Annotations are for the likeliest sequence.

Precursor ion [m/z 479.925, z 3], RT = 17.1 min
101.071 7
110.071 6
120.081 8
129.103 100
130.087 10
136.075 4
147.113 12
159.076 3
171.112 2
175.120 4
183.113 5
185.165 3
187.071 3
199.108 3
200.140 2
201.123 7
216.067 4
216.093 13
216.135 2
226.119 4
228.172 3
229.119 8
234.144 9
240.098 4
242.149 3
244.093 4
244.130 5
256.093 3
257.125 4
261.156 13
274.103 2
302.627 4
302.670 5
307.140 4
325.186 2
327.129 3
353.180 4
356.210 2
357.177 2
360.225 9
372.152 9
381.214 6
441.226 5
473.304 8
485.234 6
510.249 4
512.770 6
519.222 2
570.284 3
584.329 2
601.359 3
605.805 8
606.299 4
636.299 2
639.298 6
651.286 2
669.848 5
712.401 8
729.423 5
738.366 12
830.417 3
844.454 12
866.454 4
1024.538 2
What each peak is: 147.113 (y1), 234.144 (y2), 381.214 (y3), 510.249 (y4), 639.298 (y5), 738.366 (y6), 866.454 (y7), 1024.538 (y9), 512.770 (y9++), 570.284 (y10++), 605.805 (y11++), 669.848 (y12++), 228.172 (b2), 129.103 (y1-H2O), 130.087 (y1-NH3), 216.135 (y2-H2O), 199.108 (b4-NH3++), 256.093 (ADS-H2O internal), 274.103 (ADS internal), 120.081 (immonium F)
Sequence: VKADSAKVEEFSK, probability 0.99
Mods: none
Elemental formula: C63H104N16O22
Calculated monoisotopic mass: 1436.7511 Da
Explained intensity: 49%
Backbone bonds with an ion: 11 of 12
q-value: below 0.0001
Source protein: Phosphoglycerate kinase (EmuJ_001043100, A0A068YDR2)
Location: 138-150
Taxon: Echinococcus multilocularis
Residues whose order the peaks leave open: S5-A6

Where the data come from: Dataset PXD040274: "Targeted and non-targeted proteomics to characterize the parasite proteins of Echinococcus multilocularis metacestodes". Source organism: Echinococcus multilocularis. Experimental condition: material: metacestode vesicle tissue; method: nanoLC C18, Q Exactive, data-dependent label-free. The sample was digested using trypsin. Ions fragmented via HCD.